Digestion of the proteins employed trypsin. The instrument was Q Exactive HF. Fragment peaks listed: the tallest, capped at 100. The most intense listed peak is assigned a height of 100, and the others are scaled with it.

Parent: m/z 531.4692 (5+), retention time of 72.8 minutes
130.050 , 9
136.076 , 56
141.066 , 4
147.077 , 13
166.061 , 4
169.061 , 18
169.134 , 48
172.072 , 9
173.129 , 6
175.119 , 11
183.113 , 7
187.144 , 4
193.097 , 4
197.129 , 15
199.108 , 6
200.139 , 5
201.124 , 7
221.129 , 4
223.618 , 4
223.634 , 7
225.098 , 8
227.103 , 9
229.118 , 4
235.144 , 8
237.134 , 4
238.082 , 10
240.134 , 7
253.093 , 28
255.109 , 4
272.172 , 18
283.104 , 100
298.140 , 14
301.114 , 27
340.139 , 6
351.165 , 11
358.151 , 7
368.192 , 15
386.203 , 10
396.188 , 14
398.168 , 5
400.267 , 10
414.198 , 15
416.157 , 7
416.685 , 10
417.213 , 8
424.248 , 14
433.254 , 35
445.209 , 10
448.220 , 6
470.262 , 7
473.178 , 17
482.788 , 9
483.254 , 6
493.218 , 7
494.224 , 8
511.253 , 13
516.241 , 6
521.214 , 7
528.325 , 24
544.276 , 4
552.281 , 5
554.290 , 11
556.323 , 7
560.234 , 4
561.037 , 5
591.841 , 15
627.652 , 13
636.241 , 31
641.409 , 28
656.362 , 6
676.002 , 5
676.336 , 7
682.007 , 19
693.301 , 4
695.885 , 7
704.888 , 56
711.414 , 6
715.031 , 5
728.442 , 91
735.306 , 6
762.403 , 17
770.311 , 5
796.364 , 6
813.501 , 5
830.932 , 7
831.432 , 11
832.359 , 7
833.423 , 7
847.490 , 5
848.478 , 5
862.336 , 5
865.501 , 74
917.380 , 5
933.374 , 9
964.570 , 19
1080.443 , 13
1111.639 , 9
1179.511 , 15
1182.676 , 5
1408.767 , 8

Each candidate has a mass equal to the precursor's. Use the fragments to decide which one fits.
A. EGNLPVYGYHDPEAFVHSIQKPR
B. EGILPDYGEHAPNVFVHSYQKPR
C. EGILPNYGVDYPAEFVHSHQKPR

The answer is A. The b and y ions that match come to 27 for A, 4 for B and 4 for C.

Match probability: 99%
Annotation: 175.119: y1, 272.172: y2, 400.267: y3, 528.325: y4, 641.409: y5, 728.442: y6, 865.501: y7, 433.254: y7^2+, 964.570: y8, 482.788: y8^2+, 1111.639: y9, 556.323: y9^2+, 1182.676: y10, 591.841: y10^2+, 656.362: y11^2+, 1408.767: y12, 704.888: y12^2+, 470.262: y12^3+, 762.403: y13^2+, 830.932: y14^2+, 554.290: y14^3+, 627.652: y16^3+, 682.007: y17^3+, 715.031: y18^3+, 301.114: b3, 414.198: b4, 511.253: b5, 711.414: y6-NH3, 847.490: y7-H2O, 848.478: y7-NH3, 424.248: y7-H2O^2+, 695.885: y12-H2O^2+, 169.061: b2-H2O, 283.104: b3-H2O, 396.188: b4-H2O, 494.224: b5-NH3, 386.203: a4, 483.254: a5, 169.134: int. PV-CO, 172.072: int. GN, 173.129: int. SI-CO, 183.113: int. SI-H2O, 197.129: int. PV, 199.108: int. PE-CO, 201.124: int. SI, 225.098: int. HS, 227.103: int. PE, 237.134: int. VH, 253.093: int. HD, 298.140: int. PEA, 358.151: int. GYH, 416.157: int. YHD, 417.213: int. PVYG, 445.209: int. PEAF, 473.178: int. GYHD, 521.214: int. YGYH, 544.276: int. PEAFV, 136.076: imm(Y), 831.432: y14^2+ 13C